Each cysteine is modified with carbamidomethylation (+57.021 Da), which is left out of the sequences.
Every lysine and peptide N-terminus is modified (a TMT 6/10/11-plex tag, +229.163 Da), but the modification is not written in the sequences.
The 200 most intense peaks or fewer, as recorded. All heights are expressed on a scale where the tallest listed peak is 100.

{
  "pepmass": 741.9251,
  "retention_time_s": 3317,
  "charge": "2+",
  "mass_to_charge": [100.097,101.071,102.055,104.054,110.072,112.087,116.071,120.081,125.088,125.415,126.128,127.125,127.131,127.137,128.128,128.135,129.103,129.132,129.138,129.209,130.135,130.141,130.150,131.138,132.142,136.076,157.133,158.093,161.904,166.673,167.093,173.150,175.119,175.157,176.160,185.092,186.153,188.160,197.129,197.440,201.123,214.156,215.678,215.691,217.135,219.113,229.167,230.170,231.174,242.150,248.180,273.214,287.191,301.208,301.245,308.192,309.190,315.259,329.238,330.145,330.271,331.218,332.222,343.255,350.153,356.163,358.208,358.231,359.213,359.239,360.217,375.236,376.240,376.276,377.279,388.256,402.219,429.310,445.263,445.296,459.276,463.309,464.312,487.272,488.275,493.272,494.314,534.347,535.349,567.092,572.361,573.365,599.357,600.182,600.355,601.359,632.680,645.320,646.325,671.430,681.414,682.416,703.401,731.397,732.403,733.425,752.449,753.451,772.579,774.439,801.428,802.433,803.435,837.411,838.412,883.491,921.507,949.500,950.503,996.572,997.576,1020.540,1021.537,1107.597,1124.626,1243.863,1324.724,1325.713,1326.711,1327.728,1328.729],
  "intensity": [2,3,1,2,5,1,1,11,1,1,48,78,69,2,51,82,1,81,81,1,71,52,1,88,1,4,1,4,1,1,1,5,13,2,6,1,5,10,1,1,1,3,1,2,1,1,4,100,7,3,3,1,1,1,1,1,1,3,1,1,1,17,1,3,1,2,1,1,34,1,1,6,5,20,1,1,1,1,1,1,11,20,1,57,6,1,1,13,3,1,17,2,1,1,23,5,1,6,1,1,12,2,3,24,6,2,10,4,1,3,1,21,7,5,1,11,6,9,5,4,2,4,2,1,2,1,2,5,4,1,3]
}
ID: EQIMAFASK
Probability: 99%
Elemental formula: C61[13C]8H113N13[15N]2O18S | Precursor mass error: +2.6 ppm | Observed mass: 1481.836 Da
Peak assignments:
imm. Q: 101.071
imm. E: 102.055
imm. M: 104.054
imm. F: 120.081
reporter ion: 126.128
reporter ion: 127.125
reporter ion: 127.131
reporter ion: 127.137
reporter ion: 128.128
reporter ion: 128.135
reporter ion: 129.132
reporter ion: 129.138
reporter ion: 130.135
reporter ion: 130.141
reporter ion: 131.138
reporter ion+i: 132.142
int QI-CO: 214.156
int AF: 219.113
tag ion: 230.170
tag ion+i: 231.174
int QI: 242.150
a1: 331.218
a1+i: 332.222
int MAF: 350.153
b1: 359.213
b1+i: 360.217
y1: 376.276
y1+i: 377.279
y2-H2O: 445.296
a2: 459.276
y2: 463.309
y2+i: 464.312
b2: 487.272
b2+i: 488.275
y3: 534.347
y3+i: 535.349
a3: 572.361
a3+i: 573.365
b3: 600.355
b3+i: 601.359
y4: 681.414
y4+i: 682.416
a4: 703.401
b4: 731.397
b4+i: 732.403
y5: 752.449
y5+i: 753.451
a5: 774.439
b5: 802.433
b5+i: 803.435
y6: 883.491
a6: 921.507
b6: 949.500
b6+i: 950.503
y7: 996.572
y7+i: 997.576
b7: 1020.540
b7+i: 1021.537
y8-NH3: 1107.597
y8: 1124.626

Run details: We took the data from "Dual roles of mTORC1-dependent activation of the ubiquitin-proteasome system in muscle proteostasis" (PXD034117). Sample origin: Mus musculus. Conditions of this sample: material: skeletal muscle. The peptides result from digestion with trypsin. The mass spectrometer used for acquisition was Q Exactive HF.